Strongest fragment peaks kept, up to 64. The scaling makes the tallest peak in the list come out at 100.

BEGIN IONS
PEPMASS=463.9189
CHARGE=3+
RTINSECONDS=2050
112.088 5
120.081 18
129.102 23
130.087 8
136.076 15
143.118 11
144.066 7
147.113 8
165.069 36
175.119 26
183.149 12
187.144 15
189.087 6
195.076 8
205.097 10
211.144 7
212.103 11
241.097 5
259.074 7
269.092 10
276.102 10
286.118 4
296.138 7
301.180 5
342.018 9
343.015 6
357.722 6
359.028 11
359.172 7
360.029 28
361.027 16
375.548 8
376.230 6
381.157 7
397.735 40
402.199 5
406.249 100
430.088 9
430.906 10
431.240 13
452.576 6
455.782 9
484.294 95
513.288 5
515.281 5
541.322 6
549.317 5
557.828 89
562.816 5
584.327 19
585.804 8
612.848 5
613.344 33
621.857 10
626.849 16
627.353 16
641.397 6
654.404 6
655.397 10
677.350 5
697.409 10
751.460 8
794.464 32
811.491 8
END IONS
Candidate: M(ox)QFGVPLARNQL
Conf.: 90%
Molecular formula: C61H100N18O17S; Mass error: +8.2 ppm; Bond coverage: 7 of 11; Protein: Glutaryl-CoA dehydrogenase, mitochondrial (GCDH, Q92947); Protein positions: 320-331; Protein's organism: Homo sapiens; Stretches of unproven order: A8-L12
Matched peaks:
301.180	y5++
357.722	y6++
811.491	y7+
406.249	y7++
455.782	y8++
484.294	y9++
557.828	y10++
621.857	y11++
276.102	b2+
513.288	y4-NH3+
584.327	y5-NH3+
697.409	y6-NH3+
794.464	y7-NH3+
397.735	y7-NH3++
549.317	y10-NH3++
613.344	y11-NH3++
259.074	b2-NH3+
112.088	imm(R-NH3)
120.081	imm(F)

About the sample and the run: Organism of origin: Homo sapiens. Fragmented using HCD.